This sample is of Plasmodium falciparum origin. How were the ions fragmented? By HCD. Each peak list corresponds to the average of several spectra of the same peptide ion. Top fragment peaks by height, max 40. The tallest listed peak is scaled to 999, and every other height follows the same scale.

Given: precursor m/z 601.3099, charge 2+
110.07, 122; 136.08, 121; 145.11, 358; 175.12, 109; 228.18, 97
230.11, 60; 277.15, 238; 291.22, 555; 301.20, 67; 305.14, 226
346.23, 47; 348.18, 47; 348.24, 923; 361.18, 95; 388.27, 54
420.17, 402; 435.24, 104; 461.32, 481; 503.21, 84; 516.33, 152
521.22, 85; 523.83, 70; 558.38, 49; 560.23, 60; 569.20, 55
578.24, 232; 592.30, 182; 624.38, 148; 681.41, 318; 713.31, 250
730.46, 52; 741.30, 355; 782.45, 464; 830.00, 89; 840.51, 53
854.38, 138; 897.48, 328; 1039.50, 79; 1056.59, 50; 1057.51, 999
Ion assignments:
* 291.22 = y(1)
* 348.24 = y(2)
* 461.32 = y(3)
* 624.38 = y(4)
* 681.41 = y(5)
* 782.45 = y(6)
* 897.48 = y(7)
* 305.14 = b(1)
* 420.17 = b(2)
* 521.22 = b(3)
* 578.24 = b(4)
* 741.30 = b(5)
* 854.38 = b(6)
* 503.21 = b(3)-H2O
* 560.23 = b(4)-H2O
* 277.15 = a(1)
* 713.31 = a(5)
* 592.30 = p-H2O++
* 136.08 = imm Y
* 145.11 = tag ion
Putative peptide: (+144.10)-C(+57.02)DTGYIGK(+144.10)
Confidence: 0.99
Theoretical neutral mass: 1200.6052 Da
Cleavages seen: 7 of 7